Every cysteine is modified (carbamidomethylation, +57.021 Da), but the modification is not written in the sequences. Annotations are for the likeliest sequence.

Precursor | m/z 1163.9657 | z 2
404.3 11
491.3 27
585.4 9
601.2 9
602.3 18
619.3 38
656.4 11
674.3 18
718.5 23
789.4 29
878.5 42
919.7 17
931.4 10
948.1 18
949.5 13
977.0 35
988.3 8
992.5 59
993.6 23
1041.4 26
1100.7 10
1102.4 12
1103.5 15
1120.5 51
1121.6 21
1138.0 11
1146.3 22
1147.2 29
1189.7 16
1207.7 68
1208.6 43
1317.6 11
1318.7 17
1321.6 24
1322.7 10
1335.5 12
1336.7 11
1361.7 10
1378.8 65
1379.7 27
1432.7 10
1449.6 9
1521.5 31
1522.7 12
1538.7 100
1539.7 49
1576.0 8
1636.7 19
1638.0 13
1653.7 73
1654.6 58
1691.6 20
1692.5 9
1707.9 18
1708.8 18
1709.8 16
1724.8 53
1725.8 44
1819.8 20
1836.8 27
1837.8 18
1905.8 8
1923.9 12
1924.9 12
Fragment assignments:
404.3 → y3
491.3 → y4
619.3 → y5
718.5 → y6
878.5 → y7
992.5 → y8
1207.7 → y10
1321.6 → y11
1378.8 → y12
1538.7 → y13
1653.7 → y14
1724.8 → y15
1837.8 → y16
919.7 → y16^2
948.1 → y17^2
674.3 → b7
789.4 → b8
949.5 → b9
1335.5 → b13
1449.6 → b14
1708.8 → b16
1836.8 → b17
1923.9 → b18
602.3 → y5-17
1361.7 → y12-17
1636.7 → y14-17
585.4 → b6-18
656.4 → b7-18
931.4 → b9-18
1102.4 → b11-18
1317.6 → b13-18
1691.6 → b16-17
1819.8 → b17-17
1905.8 → b18-18
1103.5 → b11-17 or y9-17
1120.5 → b11 or y9
993.6 → y8 M+1
1208.6 → y10 M+1
1322.7 → y11 M+1
1336.7 → b13 M+1
1379.7 → y12 M+1
1539.7 → y13 M+1
1654.6 → y14 M+1
1692.5 → b16-17 M+1
1709.8 → b16 M+1
1725.8 → y15 M+1
1924.9 → b18 M+1
Rank 1: MDEGGLADCGNSQNCVQSCPK, 99%
Elemental formula: C88H143N29O37S4
Calculated mass: 2325.9083 Da
From protein: Succinate dehydrogenase iron-sulfur subunit (sdhB, P08066)
Protein positions: 204-224
Organism: Bacillus subtilis
Neutral mass: 2325.917 Da
Peptide ends: one end was not made by the enzyme
Residues the ladder does not order: M1-G4, S12-Q13, C19-K21

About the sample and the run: The origin of the sample is Bacillus subtilis subsp. subtilis str. 168. Sample details: strain: 168 trp+; material: cells; extract: trypsin digest; method: LTQ Orbitrap Elite, CID. Proteins were subjected to digestion with trypsin. The experiment used CID for fragmentation. Fragment masses are of low resolution, good to about 0.5 m/z.